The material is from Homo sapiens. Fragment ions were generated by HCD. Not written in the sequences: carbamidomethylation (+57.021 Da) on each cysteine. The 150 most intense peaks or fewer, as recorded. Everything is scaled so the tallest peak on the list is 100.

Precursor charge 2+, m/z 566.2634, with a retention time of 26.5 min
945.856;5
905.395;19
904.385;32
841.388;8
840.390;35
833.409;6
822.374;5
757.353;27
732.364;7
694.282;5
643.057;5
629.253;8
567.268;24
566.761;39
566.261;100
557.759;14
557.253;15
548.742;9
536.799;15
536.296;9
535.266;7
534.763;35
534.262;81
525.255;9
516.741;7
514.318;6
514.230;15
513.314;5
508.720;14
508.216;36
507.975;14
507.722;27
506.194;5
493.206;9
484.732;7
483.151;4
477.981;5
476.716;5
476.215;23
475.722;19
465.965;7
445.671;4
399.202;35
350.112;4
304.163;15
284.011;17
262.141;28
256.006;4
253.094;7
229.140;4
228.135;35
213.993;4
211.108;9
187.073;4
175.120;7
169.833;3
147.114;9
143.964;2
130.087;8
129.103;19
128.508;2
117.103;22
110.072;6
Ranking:
- VQM(+15.99)KDDHDK, 0.99
Modifications: oxidation on M3
Molecular formula: C45H74N14O18S
Mass error: +8.5 ppm
Bonds covered: 7 of 8
Protein's organism: Homo sapiens
Order not fixed by the main ion series: V1-Q2
What each peak is: [(110.072, "Imm-H"), (129.103, "y1-18"), (130.087, "y1-17"), (147.114, "y1"), (211.108, "b2-17"), (228.135, "b2"), (229.140, "b2 13C"), (253.094, "internal DH"), (262.141, "y2"), (399.202, "y3"), (483.151, "internal DDHD"), (493.206, "b8^2"), (506.194, "internal M(+15.99)KDD"), (507.722, "y8-18^2"), (508.216, "y8-17^2"), (508.720, "y8-17^2 13C"), (514.230, "y4"), (534.262, "precursor-64^2"), (534.763, "precursor-64^2 13C"), (535.266, "precursor-64^2 13C2"), (557.253, "precursor-18^2"), (557.759, "precursor-18^2 13C"), (566.261, "precursor^2"), (566.761, "precursor^2 13C"), (567.268, "precursor^2 13C2"), (629.253, "y5"), (757.353, "y6"), (840.390, "y7-64"), (841.388, "y7-64 13C"), (904.385, "y7"), (905.395, "y7 13C")]